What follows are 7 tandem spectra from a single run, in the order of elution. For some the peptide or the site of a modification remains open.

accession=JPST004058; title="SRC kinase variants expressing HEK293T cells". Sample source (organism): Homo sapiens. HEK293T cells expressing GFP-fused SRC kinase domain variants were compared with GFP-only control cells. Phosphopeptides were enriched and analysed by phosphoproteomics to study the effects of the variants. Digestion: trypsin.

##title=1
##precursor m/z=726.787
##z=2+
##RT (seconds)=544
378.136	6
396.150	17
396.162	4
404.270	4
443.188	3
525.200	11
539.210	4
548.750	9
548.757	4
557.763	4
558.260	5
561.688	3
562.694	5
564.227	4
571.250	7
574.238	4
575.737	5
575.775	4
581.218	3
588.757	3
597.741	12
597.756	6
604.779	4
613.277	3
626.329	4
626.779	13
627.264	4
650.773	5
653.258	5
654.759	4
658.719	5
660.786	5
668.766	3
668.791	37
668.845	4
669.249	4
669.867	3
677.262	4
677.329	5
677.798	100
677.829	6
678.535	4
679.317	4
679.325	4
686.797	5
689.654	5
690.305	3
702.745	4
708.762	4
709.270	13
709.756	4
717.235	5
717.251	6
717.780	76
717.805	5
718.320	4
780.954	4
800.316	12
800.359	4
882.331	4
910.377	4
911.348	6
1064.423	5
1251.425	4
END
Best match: EEHEQNDS(+79.97)ISGK (65%) / EEHEQNDSIS(+79.97)GK (35%)
The fragments leave the site open.
Source protein: PHD finger protein 3 (PHF3, Q92576)
Precursor neutral mass: 1451.559 Da
Peaks accounted for (top candidate): 378.14 = b3-H2O, 396.15 = b3, 525.20 = b4, 548.76 = y10-H3PO4++, 571.25 = y5, 597.74 = y10++, 613.28 = y11-H3PO4++, 653.26 = b5, 669.25 = y6-NH3, 677.80 = precursor-H3PO4++, 717.78 = precursor-H2O++, 800.32 = y7, 882.33 = b7, 910.38 = y8-H2O, 911.35 = y8-NH3, 1064.42 = b9-H3PO4

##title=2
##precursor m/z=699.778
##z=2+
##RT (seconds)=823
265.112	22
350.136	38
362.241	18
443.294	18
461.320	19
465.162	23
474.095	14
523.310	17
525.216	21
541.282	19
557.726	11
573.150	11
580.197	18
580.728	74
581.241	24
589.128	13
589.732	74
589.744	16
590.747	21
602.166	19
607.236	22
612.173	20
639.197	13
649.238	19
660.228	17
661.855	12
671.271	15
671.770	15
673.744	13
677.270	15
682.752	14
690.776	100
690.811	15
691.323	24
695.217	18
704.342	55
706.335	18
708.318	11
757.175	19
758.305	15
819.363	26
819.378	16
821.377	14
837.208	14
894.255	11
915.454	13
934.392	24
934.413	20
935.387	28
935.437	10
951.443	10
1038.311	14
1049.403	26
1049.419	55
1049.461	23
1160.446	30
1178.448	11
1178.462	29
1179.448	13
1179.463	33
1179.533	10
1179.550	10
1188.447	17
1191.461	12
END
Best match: GYEDDDY(+79.97)VSKK (98%)
Modified residues: phosphorylation on Y7
Formula: C57H84N13O26P
Matched intensity: 50%
Backbone bonds with an ion: 7 of 10
Source protein: Cyclin-H (CCNH, P51946)
Precursor neutral mass: 1397.541 Da
Residues the ladder does not order: Y7-V8, S9-K11
Peaks accounted for: 350.14 = b3, 362.24 = y3, 443.29 = y4-H2O, 465.16 = b4, 474.10 = int. DDY(+79.97), 525.22 = y8++, 580.20 = b5, 580.73 = y9-H2O++, 589.73 = y9++, 671.27 = y10++, 671.77 = y10++ M+1, 690.78 = precursor-H2O++, 695.22 = b6, 704.34 = y5, 819.36 = y6, 934.39 = y7, 1049.42 = y8, 1160.45 = y9-H2O, 1178.46 = y9, 1179.46 = y9 M+1

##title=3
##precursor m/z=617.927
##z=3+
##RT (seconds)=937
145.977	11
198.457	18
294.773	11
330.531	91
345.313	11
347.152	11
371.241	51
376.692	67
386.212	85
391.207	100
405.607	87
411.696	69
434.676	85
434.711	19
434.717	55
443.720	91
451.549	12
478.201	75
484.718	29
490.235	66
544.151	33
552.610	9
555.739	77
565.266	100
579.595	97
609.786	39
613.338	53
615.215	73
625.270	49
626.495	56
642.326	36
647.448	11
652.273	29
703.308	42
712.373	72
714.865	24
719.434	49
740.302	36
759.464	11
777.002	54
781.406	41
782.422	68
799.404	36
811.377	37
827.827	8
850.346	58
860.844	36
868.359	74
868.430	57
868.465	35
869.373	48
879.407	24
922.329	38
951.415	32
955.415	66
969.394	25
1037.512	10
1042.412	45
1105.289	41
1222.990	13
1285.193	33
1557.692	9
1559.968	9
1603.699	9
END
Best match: S(+79.97)SARLSQSSQDSS(+79.97)PVR (70%) / SS(+79.97)ARLSQSSQDSS(+79.97)PVR (10%) / S(+79.97)SARLSQSSQDS(+79.97)SPVR (5%)
The fragments leave the site open.
Source protein: Histone acetyltransferase KAT7 (KAT7, O95251)
Precursor neutral mass: 1850.759 Da
Peaks accounted for (top candidate): 371.24 = y3, 434.68 = y7++, 443.72 = b9-H3PO4++, 478.20 = y8++, 565.27 = b11-H3PO4++, 625.27 = y5, 642.33 = y6-H3PO4, 712.37 = b7-H3PO4, 714.87 = y13-H3PO4++, 740.30 = y6, 799.40 = b8-H3PO4, 850.35 = y7-H2O, 868.36 = y7, 1042.41 = y9

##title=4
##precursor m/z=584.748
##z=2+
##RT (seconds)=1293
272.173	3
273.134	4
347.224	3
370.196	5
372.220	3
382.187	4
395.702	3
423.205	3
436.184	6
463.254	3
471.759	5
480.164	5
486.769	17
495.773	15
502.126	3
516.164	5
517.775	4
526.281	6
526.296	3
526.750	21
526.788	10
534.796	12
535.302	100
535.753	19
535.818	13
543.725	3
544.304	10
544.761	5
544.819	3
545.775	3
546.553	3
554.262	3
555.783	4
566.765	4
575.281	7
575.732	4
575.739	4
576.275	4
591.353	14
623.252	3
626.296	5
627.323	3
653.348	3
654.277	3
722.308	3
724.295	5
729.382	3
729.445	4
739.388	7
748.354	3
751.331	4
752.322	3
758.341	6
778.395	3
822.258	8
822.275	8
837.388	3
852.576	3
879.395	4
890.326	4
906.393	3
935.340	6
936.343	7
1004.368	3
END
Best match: RSS(+79.97)S(+79.97)PFLSK (45%) / RS(+79.97)SS(+79.97)PFLSK (45%)
The fragments leave the site open.
Source protein: Cyclin-dependent kinase 12 (CDK12, Q9NYV4)
Precursor neutral mass: 1167.481 Da
Peaks accounted for (top candidate): 347.22 = y3, 480.16 = b4-H3PO4, 535.75 = precursor-H3PO4++, 575.74 = precursor-H2O++, 591.35 = y5, 724.30 = b6-H3PO4, 758.34 = y6, 822.26 = b6, 935.34 = b7, 1004.37 = b8-H2O

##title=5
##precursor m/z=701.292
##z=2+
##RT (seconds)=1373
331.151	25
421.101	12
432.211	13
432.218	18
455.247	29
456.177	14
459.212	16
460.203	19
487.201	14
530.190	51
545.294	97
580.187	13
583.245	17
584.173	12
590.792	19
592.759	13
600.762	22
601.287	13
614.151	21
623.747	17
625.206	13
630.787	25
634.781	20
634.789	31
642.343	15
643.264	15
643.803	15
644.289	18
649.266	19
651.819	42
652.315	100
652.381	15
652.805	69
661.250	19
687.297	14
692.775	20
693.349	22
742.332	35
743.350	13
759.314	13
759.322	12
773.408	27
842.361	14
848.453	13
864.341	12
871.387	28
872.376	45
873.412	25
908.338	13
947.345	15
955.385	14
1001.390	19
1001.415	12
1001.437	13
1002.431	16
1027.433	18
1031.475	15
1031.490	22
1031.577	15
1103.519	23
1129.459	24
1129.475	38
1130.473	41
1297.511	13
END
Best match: NSAEEEVLSS(+79.97)EK (60%) / NSAEEEVLS(+79.97)SEK (35%)
The fragments leave the site open.
Source protein: PHD finger protein 14 (PHF14, O94880)
Precursor neutral mass: 1400.569 Da
Peaks accounted for (top candidate): 432.21 = y4-H3PO4, 487.20 = int. EEEV, 530.19 = y4, 545.29 = y5-H3PO4, 600.76 = y10++, 643.26 = y5, 652.32 = precursor-H3PO4++, 692.78 = precursor-NH3++, 742.33 = y6, 759.31 = b7, 773.41 = y7-H3PO4, 871.39 = y7, 1031.49 = y9-H3PO4, 1129.46 = y9

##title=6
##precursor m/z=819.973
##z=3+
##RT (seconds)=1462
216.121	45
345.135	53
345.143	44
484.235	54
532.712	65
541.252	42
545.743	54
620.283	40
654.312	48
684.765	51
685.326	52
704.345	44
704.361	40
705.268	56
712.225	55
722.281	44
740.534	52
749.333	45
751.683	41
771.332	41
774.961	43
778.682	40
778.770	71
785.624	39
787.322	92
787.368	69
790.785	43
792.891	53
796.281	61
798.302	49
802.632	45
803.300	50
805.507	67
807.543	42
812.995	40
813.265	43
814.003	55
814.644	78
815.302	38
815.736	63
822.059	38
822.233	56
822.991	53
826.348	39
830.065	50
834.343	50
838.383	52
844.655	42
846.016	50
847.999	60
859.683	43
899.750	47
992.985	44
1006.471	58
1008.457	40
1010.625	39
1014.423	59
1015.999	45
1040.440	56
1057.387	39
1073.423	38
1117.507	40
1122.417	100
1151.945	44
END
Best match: SQESGY(+79.97)YDRMDY(+79.97)EDDRLR (20%) / SQESGY(+79.97)Y(+79.97)DRMDYEDDRLR (20%) / SQESGYY(+79.97)DRMDY(+79.97)EDDRLR (15%)
The fragments leave the site open.
Precursor neutral mass: 2456.897 Da
Peaks accounted for (top candidate): 345.14 = b3, 787.32 = precursor-H3PO4+++, 1057.39 = y15++

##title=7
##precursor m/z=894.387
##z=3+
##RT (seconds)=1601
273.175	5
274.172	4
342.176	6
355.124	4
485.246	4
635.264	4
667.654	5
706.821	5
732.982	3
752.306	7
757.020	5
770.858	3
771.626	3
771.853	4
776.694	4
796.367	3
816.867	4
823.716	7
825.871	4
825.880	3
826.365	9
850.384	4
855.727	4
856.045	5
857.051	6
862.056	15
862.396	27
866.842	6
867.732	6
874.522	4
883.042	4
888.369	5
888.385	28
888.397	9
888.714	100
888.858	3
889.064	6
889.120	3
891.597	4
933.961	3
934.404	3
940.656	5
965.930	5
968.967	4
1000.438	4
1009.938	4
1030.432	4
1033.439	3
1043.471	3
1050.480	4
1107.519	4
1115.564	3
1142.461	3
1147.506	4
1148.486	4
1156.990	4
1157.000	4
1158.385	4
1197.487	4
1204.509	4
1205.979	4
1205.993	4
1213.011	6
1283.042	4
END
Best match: QQDLHLES(+79.97)PQRQPEYS(+79.97)PESPR (45%) / QQDLHLES(+79.97)PQRQPEYSPES(+79.97)PR (40%)
The fragments leave the site open.
Source protein: Coiled-coil domain-containing protein 86 (CCDC86, Q9H6F5)
Precursor neutral mass: 2680.139 Da
Peaks accounted for (top candidate): 342.18 = y3-NH3, 355.12 = b3-NH3, 635.26 = y10++, 706.82 = b11++, 752.31 = y6, 770.86 = b12++, 816.87 = y13-H2O++, 825.87 = y13++, 888.39 = precursor-H2O+++, 888.71 = precursor-NH3+++, 1030.43 = y16++, 1043.47 = y9-H3PO4, 1204.51 = y19-NH3++, 1213.01 = y19++